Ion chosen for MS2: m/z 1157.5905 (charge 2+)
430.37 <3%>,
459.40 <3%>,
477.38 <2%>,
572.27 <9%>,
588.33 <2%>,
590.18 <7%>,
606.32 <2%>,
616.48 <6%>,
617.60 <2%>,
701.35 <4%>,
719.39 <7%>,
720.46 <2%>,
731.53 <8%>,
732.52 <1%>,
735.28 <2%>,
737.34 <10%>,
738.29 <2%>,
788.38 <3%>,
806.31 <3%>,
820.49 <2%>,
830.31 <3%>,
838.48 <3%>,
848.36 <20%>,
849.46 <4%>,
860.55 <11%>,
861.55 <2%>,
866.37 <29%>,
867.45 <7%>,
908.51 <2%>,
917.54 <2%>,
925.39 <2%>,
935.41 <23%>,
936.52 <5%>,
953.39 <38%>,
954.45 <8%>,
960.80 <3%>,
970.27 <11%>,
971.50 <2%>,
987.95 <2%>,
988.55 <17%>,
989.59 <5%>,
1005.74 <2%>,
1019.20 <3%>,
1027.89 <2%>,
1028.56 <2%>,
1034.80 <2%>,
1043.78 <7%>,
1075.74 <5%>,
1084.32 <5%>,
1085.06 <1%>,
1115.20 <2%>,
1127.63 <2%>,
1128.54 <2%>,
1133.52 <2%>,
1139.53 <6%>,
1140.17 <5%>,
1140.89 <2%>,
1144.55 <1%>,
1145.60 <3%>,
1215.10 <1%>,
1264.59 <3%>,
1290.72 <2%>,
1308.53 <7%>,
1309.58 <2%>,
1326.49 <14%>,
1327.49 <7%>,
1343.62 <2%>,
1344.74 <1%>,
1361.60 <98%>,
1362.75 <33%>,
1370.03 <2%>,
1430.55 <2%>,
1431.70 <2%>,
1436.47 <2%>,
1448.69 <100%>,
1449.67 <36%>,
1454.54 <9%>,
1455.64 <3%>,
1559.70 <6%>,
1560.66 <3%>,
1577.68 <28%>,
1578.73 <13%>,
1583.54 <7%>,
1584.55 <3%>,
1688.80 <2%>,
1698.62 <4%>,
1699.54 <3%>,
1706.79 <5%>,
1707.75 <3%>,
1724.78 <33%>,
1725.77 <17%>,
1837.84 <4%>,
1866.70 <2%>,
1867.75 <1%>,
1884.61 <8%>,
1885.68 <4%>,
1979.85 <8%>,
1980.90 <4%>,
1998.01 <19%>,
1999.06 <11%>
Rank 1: DLFTLFESPLYQEDWLGLK
How sure: 99%
Alternative assignments: -
Mods: none | Theoretical neutral mass: 2313.1569 Da | Mass error: +4.1 ppm | Cleavages seen: 12 of 18 | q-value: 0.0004
Peak annotations:
y4 430.37
b5-H2O 572.27
b5 590.18
y5 616.48
y5 isotope 617.60
b6-H2O 719.39
b6-H2O isotope 720.46
y6 731.53
y6 isotope 732.52
b6 737.34
b6 isotope 738.29
a7 838.48
b7-H2O 848.36
b7-H2O isotope 849.46
y7 860.55
y7 isotope 861.55
b7 866.37
b7 isotope 867.45
b8-H2O 935.41
b8-H2O isotope 936.52
b8 953.39
b8 isotope 954.45
y16^2+ or y8-H2O 970.27
y8 988.55
y8 isotope 989.59
b10-H2O 1145.60
y10 1264.59
b11-H2O 1308.53
b11-H2O isotope 1309.58
b11 1326.49
b11 isotope 1327.49
y11 1361.60
y11 isotope 1362.75
y12-H2O 1430.55
y12-NH3 1431.70
y12 1448.69
y12 isotope 1449.67
b12 1454.54
b12 isotope 1455.64
y13-H2O 1559.70
y13 1577.68
y13 isotope 1578.73
b13 1583.54
b13 isotope 1584.55
b14 1698.62
b14 isotope 1699.54
y14-H2O 1706.79
y14 1724.78
y14 isotope 1725.77
y15 1837.84
b15-H2O 1866.70
b16-H2O 1979.85
b16 1998.01
b16 isotope 1999.06

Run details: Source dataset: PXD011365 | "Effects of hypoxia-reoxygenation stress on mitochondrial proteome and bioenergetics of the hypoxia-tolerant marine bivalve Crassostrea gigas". Taxonomy: Magallana gigas. Digestion was done with trypsin. Fragment ions were generated by CID. The fragment scans are low resolution (about ±0.5 m/z).